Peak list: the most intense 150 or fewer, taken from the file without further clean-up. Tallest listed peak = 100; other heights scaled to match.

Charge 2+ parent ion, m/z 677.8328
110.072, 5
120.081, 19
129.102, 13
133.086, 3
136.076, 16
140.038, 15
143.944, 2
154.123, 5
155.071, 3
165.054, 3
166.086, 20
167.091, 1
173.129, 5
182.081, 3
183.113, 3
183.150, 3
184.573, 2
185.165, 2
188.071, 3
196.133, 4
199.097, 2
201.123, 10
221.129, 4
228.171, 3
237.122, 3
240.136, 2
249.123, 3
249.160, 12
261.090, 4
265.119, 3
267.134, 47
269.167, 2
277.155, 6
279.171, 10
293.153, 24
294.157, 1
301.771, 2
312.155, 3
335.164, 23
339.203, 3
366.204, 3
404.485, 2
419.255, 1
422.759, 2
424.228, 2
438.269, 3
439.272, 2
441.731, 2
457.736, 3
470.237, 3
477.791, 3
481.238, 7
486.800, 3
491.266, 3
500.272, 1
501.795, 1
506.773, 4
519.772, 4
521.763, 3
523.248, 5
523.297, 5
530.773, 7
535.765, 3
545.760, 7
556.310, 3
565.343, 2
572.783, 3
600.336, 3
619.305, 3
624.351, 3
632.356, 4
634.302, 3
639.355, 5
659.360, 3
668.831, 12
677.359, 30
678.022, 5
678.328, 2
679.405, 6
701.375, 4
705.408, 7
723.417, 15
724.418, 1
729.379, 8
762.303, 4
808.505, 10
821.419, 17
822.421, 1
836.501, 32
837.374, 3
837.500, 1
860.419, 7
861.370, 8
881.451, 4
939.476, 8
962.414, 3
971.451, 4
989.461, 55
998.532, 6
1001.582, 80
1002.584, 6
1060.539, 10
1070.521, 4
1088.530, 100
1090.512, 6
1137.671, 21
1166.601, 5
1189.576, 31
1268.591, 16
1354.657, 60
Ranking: {"KVKDEEMEVTF": "firm"}
Modified residues: none | Formula: C59H95N13O21S | Calculated mass: 1353.6486 Da | Precursor mass error: +1.8 ppm | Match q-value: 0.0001 | Measured neutral mass: 1353.651 Da | Residues the ladder does not order: K1-V2, K3-E5
Peak annotations:
120.081 → F immonium
166.086 → y1
167.091 → y1 13C
228.171 → b2
249.123 → y2-H2O
267.134 → y2
366.204 → y3
535.765 → b9-H2O++
600.336 → b5
668.831 → parent-H2O++
729.379 → b6
860.419 → b7
971.451 → b8-H2O
989.461 → b8
1060.539 → a9
1070.521 → b9-H2O
1088.530 → b9
1189.576 → b10
1354.657 → parent

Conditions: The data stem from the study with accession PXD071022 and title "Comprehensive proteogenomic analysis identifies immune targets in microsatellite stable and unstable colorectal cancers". Origin (species): Homo sapiens. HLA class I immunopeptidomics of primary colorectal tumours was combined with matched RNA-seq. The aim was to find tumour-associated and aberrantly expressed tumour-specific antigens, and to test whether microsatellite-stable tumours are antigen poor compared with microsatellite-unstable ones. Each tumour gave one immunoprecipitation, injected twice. Sample conditions: material: primary tumor tissue (colon); clinical group: colorectal adenocarcinoma; extract: HLA class I peptides (W6/32 immunoprecipitation). Enzyme: none (no digestion step). Acquisition was done on Orbitrap Ascend.